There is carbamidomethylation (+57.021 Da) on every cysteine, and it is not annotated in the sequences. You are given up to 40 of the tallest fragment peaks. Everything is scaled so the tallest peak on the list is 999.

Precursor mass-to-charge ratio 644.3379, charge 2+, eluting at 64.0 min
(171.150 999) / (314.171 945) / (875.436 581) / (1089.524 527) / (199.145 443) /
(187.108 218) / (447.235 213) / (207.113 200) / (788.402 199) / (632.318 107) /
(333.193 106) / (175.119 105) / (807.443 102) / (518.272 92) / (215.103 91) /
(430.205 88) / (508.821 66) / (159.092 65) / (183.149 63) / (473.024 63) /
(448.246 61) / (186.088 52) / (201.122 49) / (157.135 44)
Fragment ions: 333.19 [y2 +WK] | 447.24 [y3 +N] | 518.27 [y4 +A] | 632.32 [y5 +N] | 788.40 [y7 +GV] | 875.44 [y8 +S] | 1089.52 [y10 +DV] | 199.15 [b2 +VV] | 314.17 [b3 +D] | 430.21 [y3-NH3] | 171.15 [a2] | 186.09 [internal NA] | 187.11 [internal VS] | 215.10 [internal VD] | 159.09 [imm(W)]
Sequences that fit:
* VVDVSGVNANWK, firm
PTMs: none
Calculated monoisotopic mass: 1286.6619 Da
Explained intensity: 86%
Backbone bonds with an ion: 8 of 11
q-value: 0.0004
Protein match: SCP domain-containing protein (THAPS_23416, B5YMN6)
Precursor neutral mass: 1286.661 Da
Order taken from the database: G6-V7, W11-K12

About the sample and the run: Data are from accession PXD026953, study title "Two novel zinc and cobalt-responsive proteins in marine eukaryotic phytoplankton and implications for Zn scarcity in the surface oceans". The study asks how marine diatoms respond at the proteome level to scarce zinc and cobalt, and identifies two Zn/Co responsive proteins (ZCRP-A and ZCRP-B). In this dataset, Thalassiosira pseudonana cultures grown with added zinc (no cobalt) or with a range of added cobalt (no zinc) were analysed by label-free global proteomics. The peptides come from proteins digested with trypsin. Tandem mass spectra were obtained on Q Exactive.